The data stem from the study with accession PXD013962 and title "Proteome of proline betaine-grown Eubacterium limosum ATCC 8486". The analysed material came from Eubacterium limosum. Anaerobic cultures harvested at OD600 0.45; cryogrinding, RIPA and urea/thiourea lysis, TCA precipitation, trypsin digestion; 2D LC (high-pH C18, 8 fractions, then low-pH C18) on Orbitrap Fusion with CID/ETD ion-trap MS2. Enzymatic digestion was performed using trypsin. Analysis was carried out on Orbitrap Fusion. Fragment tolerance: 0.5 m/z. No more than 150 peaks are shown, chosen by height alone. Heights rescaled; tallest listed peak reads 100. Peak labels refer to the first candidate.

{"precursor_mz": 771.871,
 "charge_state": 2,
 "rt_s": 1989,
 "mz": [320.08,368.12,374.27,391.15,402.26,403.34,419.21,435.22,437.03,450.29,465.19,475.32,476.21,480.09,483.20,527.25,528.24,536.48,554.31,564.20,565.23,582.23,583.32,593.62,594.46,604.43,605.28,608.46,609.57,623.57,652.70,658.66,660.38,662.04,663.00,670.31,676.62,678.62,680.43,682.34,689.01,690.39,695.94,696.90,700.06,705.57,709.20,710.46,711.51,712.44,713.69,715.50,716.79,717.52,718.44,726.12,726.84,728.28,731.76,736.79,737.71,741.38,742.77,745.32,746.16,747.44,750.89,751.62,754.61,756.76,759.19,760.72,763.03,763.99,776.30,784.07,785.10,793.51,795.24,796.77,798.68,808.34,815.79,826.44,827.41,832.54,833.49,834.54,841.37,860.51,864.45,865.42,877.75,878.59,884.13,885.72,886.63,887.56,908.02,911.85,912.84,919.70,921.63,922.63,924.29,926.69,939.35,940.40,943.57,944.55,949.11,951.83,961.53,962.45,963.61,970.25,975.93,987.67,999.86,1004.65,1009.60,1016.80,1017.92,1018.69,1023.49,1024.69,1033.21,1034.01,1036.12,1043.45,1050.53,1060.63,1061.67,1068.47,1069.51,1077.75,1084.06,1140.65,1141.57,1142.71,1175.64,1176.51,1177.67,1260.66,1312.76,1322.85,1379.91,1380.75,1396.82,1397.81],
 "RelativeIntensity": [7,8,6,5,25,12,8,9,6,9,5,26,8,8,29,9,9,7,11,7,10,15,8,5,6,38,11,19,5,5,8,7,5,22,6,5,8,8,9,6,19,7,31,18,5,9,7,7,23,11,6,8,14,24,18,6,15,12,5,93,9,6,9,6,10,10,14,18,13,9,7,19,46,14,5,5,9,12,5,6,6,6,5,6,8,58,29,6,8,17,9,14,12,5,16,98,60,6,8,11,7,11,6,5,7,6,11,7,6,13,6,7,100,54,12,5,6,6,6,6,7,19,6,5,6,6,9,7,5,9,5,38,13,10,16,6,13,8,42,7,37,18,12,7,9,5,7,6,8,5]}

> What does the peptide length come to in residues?
13 residues in total.

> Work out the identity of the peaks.
y3 (374.27); y4 (475.32); y5 (604.43); y6 (717.52); y7 (832.54); y8 (961.53); y9 (1060.63); y10 (1175.64); y11^2+ (662.04); b4 (483.20); b5 (582.23); b6 (711.51); b7 (826.44); b9 (1068.47); b12 (1396.82); y8-18 (943.57); y8-17 (944.55); b4-18 (465.19); b7-18 (808.34); b9-18 (1050.53); a5 (554.31); p-18^2+ (763.03); y4 iso1 (476.21); b5 iso1 (583.32); y5 iso1 (605.28); b6 iso1 (712.44); y7 iso1 (833.49); y8 iso1 (962.45); y9 iso1 (1061.67); y10 iso1 (1176.51); b12 iso1 (1397.81)

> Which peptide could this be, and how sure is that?
YGFDVEDLETNIK, probability 0.99

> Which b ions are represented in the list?
b4, b5, b6, b7, b9 and b12.

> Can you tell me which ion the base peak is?
Peak m/z 961.53 -> y8: the last 8 residues (EDLETNIK), charge 1+.